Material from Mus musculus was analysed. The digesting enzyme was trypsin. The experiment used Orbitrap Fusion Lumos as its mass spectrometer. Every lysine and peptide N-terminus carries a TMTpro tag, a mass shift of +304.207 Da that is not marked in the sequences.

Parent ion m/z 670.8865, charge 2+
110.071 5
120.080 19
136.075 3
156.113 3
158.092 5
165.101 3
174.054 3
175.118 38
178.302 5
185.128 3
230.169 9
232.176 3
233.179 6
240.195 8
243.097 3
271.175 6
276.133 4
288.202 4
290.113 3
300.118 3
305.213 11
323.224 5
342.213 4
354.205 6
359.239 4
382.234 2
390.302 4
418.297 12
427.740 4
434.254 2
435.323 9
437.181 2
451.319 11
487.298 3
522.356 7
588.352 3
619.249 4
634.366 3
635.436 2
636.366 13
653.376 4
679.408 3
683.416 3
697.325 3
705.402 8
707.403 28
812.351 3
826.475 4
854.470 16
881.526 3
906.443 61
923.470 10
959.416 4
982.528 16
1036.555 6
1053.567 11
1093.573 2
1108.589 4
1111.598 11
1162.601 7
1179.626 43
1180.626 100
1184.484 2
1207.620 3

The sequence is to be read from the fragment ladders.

The precursor's neutral mass is 1339.758 Da, given m/z 670.8865 and charge 2+.

y series (read from the C-terminus; start 19.018, water plus a proton):
y1 175.118: +156.100 = R
y2 288.202: +113.084 = L/I
y3 359.239: +71.037 = A
y4 487.298: +128.059 = Q
y5 634.366: +147.068 = F
y6 705.402: +71.036 = A
y? 923.470: +218.068 = a gap that could be A + M(+15.99), or M + S
From the end of the y ladder to the whole peptide (MH+): 417.30 = L/I with the terminal +304.21

Series: b; read from: N-terminus; start: a proton (1.007):
b1 418.297: +417.290 = L/I with the terminal +304.21
b? 636.366: +218.069 = a gap that could be A + M(+15.99), or M + S
b? 707.403: +71.037 = A
b? 854.470: +147.067 = F
b? 982.528: +128.058 = Q
b? 1053.567: +71.039 = A
Step from the last b ion to MH+ less water: 269.19 = a gap that could be L/I + R

Sequence with mass gaps: L<gap 218.069>AFQALR. L stands for leucine or isoleucine, which have the same mass.

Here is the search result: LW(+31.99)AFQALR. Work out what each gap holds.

W(+31.99) weighs 218.069, for the gap of 218.069.
Calculated mass 1339.757 Da; observed 1339.758 Da.

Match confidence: fairly confident
Peaks accounted for: [(120.080, "immonium F"), (158.092, "y1-NH3"), (175.118, "y1"), (185.128, "internal-AL"), (271.175, "y2-NH3"), (276.133, "internal-FQ"), (288.202, "y2"), (290.113, "internal-W(+31.99)A"), (305.213, "intact tag"), (342.213, "y3-NH3"), (359.239, "y3"), (390.302, "a1"), (418.297, "b1"), (437.181, "internal-W(+31.99)AF"), (487.298, "y4"), (634.366, "y5"), (636.366, "b2"), (679.408, "a3"), (705.402, "y6"), (707.403, "b3"), (826.475, "a4"), (854.470, "b4"), (906.443, "y7-NH3"), (923.470, "y7"), (982.528, "b5"), (1053.567, "b6")]